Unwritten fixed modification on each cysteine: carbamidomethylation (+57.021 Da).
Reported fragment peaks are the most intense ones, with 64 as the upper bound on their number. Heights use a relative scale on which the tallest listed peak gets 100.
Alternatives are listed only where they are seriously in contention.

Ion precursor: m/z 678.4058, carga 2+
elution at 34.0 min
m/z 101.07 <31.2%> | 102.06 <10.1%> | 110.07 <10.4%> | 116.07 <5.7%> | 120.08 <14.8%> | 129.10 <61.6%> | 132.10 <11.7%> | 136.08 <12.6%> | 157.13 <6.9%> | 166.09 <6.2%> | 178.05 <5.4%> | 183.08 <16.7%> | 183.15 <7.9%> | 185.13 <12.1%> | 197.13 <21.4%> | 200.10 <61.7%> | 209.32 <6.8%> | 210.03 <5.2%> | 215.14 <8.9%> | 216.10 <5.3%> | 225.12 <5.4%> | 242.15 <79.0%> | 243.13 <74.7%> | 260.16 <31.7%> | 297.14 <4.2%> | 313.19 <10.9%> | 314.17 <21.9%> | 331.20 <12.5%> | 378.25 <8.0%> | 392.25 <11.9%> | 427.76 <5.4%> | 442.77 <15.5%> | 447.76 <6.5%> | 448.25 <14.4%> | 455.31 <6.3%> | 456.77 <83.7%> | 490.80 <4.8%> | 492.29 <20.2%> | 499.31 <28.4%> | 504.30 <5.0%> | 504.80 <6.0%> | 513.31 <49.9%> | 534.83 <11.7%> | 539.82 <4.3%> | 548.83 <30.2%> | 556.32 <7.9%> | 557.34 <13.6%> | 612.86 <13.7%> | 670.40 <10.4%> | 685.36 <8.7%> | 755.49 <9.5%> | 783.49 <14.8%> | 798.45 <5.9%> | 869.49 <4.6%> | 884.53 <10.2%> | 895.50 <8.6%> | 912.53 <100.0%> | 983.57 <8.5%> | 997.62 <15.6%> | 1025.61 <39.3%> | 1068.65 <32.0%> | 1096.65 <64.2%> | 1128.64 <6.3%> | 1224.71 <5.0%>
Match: KVARSQLEIAQL (high)
Modifications: none
Elemental formula: C59H106N18O18
Theoretical neutral mass: 1354.7932 Da
Share of listed intensity explained: 72%
Cleavages seen: 8 of 11
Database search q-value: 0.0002
Precursor neutral mass: 1354.797 Da
Peak annotations:
101.07,imm. Q
102.06,imm. E
132.10,y1
157.13,internal-IA-CO
185.13,internal-IA
200.10,internal-AQ
216.10,internal-SQ
242.15,y2-H2O
243.13,y2-NH3
260.16,y2
313.19,y3-H2O
314.17,y3-NH3
331.20,y3
392.25,b7++
447.76,b8-H2O++
448.25,b8-NH3++
455.31,b4
456.77,b8++
504.30,b9-H2O++
504.80,b9-NH3++
513.31,b9++
539.82,b10-H2O++
548.83,b10++
612.86,b11++
670.40,b6
755.49,a7
783.49,b7
884.53,a8
895.50,b8-NH3
912.53,b8
1025.61,b9
1068.65,a10
1096.65,b10
1128.64,y10
1224.71,b11

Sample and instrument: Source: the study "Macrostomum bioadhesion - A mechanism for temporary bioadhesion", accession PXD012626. Biological source: Macrostomum lignano. Recorded for this sample: strain: DV1; material: tail tissue; extract: deglycosylated. Peptides were produced with Lys-N as the protease. The instrument in this experiment was Q Exactive; ions were fragmented by HCD.